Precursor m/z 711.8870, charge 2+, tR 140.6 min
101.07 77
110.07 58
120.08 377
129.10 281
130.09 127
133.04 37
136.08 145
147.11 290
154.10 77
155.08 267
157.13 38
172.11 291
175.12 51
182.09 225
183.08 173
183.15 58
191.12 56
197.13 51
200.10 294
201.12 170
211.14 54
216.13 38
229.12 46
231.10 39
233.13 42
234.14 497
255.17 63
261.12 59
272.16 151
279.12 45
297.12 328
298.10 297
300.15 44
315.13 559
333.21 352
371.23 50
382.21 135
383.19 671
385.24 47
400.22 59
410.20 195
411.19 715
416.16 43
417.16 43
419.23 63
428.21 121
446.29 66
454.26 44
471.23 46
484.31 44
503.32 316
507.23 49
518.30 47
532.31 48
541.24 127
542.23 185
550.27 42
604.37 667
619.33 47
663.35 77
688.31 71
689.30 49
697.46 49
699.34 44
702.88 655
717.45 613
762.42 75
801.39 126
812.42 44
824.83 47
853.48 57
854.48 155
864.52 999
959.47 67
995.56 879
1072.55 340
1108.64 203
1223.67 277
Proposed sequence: QADIMFITGLVSK
Match probability: 0.99
Also possible: none found
Mods: none | Formula: C64H107N15O19S | Calculated monoisotopic mass: 1421.7588 Da | Precursor error: +0.4 ppm | Matched intensity: 80% | Order taken from the database: Q1-A2
Peak assignments: y1 (147.11) | y2 (234.14) | y3 (333.21) | y4 (446.29) | y5 (503.32) | y6 (604.37) | y7 (717.45) | y8 (864.52) | y9 (995.56) | y10 (1108.64) | y11 (1223.67) | b2 (200.10) | b3 (315.13) | b4 (428.21) | y1-H2O (129.10) | y1-NH3 (130.09) | y2-H2O (216.13) | b2-H2O (182.09) | b2-NH3 (183.08) | b3-H2O (297.12) | b3-NH3 (298.10) | b4-H2O (410.20) | b4-NH3 (411.19) | b5-H2O (541.24) | b5-NH3 (542.23) | b6-H2O (688.31) | b6-NH3 (689.30) | b7-H2O (801.39) | b9-H2O (959.47) | b10-H2O (1072.55) | a1 (101.07) | a2 (172.11) | a4 (400.22) | precursor-H2O++ (702.88) | internal DI-CO (201.12) | internal DI (229.12) | internal ITG (272.16) | internal MF (279.12) | internal ADI (300.15) | internal TGLV (371.23) | internal ITGL (385.24) | internal FITG (419.23) | internal DIMF (507.23) | imm F (120.08)

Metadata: In terms of species, the sample is from Nautilia sp. PV-1. The study examines how hydrostatic pressure affects protein expression in a piezophilic, thermophilic, chemolithoautotrophic deep-sea vent bacterium. Cells were grown in a high-pressure continuous culture at high pressure (20 MPa) and low pressure, and in low-pressure batch culture, and compared by label-free spectral-counting proteomics with two biological and two technical replicates. Conditions of this sample: strain: PV-1; material: cells; genome: NZ_CP026530. Digested with trypsin. The data come from Q Exactive HF.